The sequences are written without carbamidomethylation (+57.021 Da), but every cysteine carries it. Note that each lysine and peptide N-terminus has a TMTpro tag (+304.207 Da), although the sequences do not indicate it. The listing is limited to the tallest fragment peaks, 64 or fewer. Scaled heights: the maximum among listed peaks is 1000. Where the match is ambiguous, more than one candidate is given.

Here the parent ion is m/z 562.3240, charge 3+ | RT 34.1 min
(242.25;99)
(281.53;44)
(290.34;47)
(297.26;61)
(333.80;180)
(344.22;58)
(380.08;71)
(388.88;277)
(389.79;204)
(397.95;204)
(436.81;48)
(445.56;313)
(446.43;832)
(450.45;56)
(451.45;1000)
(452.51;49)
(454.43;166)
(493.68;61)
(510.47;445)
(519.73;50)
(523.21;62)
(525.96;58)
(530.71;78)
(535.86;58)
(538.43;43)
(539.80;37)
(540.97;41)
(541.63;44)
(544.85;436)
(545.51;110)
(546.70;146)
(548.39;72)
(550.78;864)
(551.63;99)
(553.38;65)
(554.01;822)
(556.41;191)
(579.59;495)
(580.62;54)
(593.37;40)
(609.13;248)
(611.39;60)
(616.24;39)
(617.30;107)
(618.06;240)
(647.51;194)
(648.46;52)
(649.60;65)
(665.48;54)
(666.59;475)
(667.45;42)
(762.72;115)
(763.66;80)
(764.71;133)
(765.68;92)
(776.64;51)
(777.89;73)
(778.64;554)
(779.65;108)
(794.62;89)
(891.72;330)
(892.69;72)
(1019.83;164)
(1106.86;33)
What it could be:
1) ENVMLQSQK (0.99)
Modifications: only the fixed ones; Formula: C60[13C]14H127N15[15N]4O22S; Calculated mass: 1683.9475 Da; Error: +1.6 ppm; Bond coverage: 7 of 8; From protein: ETS-related transcription factor Elf-1 (ELF1, P32519); Protein positions: 482-490; Taxon: Homo sapiens; Measured neutral mass: 1683.950 Da; Residues whose order the peaks leave open: E1-N2
Assignments:
(242.25;99) <unassigned>
(281.53;44) <unassigned>
(290.34;47) <y2(2+)>
(297.26;61) <unassigned>
(333.80;180) <y3(2+)>
(344.22;58) <unassigned>
(380.08;71) <unassigned>
(388.88;277) <y4-H2O(2+)>
(389.79;204) <unassigned>
(397.95;204) <y4(2+)>
(436.81;48) <unassigned>
(445.56;313) <y5-H2O(2+)>
(446.43;832) <b5(2+)>
(450.45;56) <unassigned>
(451.45;1000) <y1>
(452.51;49) <y1 isotope>
(454.43;166) <y5(2+)>
(493.68;61) <unassigned>
(510.47;445) <b6(2+)>
(519.73;50) <unassigned>
(523.21;62) <unassigned>
(525.96;58) <unassigned>
(530.71;78) <unassigned>
(535.86;58) <unassigned>
(538.43;43) <unassigned>
(539.80;37) <unassigned>
(540.97;41) <unassigned>
(541.63;44) <unassigned>
(544.85;436) <unassigned>
(545.51;110) <unassigned>
(546.70;146) <unassigned>
(548.39;72) <b2>
(550.78;864) <unassigned>
(551.63;99) <unassigned>
(553.38;65) <unassigned>
(554.01;822) <b7(2+)>
(556.41;191) <parent-H2O(3+)>
(579.59;495) <y2>
(580.62;54) <y2 isotope>
(593.37;40) <unassigned>
(609.13;248) <b8-H2O(2+)>
(611.39;60) <unassigned>
(616.24;39) <unassigned>
(617.30;107) <unassigned>
(618.06;240) <unassigned>
(647.51;194) <b3>
(648.46;52) <b3 isotope>
(649.60;65) <y3-NH3>
(665.48;54) <unassigned>
(666.59;475) <y3>
(667.45;42) <y3 isotope>
(762.72;115) <unassigned>
(763.66;80) <unassigned>
(764.71;133) <unassigned>
(765.68;92) <unassigned>
(776.64;51) <y4-H2O>
(777.89;73) <unassigned>
(778.64;554) <b4>
(779.65;108) <b4 isotope>
(794.62;89) <y4>
(891.72;330) <b5>
(892.69;72) <b5 isotope>
(1019.83;164) <b6>
(1106.86;33) <b7>

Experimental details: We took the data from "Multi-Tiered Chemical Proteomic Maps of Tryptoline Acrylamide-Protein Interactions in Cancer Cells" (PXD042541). The sample derives from Homo sapiens. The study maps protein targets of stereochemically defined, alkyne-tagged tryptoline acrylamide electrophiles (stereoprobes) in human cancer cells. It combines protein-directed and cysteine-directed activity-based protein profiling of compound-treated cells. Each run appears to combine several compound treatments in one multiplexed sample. Enzymatic digestion was performed using trypsin. Dissociation method: CID. MS2 resolution: low (0.5 m/z tolerance).